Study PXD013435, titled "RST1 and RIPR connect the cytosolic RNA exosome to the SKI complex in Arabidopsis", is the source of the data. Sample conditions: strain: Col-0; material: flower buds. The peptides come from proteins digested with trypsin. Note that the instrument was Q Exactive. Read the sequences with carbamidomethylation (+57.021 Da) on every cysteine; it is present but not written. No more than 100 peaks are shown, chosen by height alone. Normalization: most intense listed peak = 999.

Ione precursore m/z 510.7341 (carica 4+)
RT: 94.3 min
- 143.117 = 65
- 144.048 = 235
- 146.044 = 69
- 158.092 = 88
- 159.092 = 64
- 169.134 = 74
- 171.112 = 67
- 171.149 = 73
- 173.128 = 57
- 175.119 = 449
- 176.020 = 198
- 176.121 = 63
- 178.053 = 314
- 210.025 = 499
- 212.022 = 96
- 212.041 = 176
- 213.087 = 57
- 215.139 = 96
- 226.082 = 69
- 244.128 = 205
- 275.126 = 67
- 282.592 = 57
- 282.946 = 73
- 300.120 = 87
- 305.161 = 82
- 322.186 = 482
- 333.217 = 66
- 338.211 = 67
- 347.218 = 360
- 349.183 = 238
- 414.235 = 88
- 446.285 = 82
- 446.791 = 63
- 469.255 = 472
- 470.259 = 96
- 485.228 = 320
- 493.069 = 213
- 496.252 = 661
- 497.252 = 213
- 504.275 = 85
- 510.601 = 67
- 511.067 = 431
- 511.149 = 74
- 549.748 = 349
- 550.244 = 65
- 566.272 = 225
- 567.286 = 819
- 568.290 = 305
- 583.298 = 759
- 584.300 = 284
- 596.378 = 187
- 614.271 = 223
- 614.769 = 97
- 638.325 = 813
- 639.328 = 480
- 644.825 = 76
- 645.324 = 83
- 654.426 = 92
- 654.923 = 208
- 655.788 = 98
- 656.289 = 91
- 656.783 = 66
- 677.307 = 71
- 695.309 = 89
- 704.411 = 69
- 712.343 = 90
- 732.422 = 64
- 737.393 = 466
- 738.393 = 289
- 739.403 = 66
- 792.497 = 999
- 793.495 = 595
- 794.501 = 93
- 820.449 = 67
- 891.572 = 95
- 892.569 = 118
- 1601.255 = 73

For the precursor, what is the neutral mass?
Mass (neutral) 2038.907 Da, computed as (m/z − 1.00728) × 4.

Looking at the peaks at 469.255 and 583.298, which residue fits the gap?
Observed 114.043, residue mass 114.043, matched to asparagine (N).

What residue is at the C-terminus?
That is arginine (R).

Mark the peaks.
y1 +R = 175.119; y2 +F = 322.186; y3 +F = 469.255; y4 +N = 583.298; y5 +E = 712.343; b2 +KD = 244.128; b4 +GL = 414.235; b9++ = 485.228; b10++ +E = 549.748; b11++ +E = 614.271; y1-NH3 = 158.092; y2-NH3 = 305.161; y4-NH3 = 566.272; y5-NH3 = 695.309; b12-H2O++ = 655.788; y1 M+1 = 176.121; y3 M+1 = 470.259; y4 M+1 = 584.300; b11++ M+1 = 614.769; b12-H2O++ M+1 = 656.289

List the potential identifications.
KDGLMATHDEETENFFR
Confidence in the match: 0.99
Lower-ranked matches: none

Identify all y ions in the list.
y1, y2, y3, y4 and y5.

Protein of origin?
Phospholipase D alpha 1 (PLDALPHA1, Q38882), residues 284 to 300; it is shared, with other genes numbering 4.

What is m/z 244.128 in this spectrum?
The m/z 244.128 peak is b2, meaning the first 2 residues (KD), charge 1+.

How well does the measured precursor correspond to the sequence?
Calculated m/z: 510.7336; error: +0.9 ppm.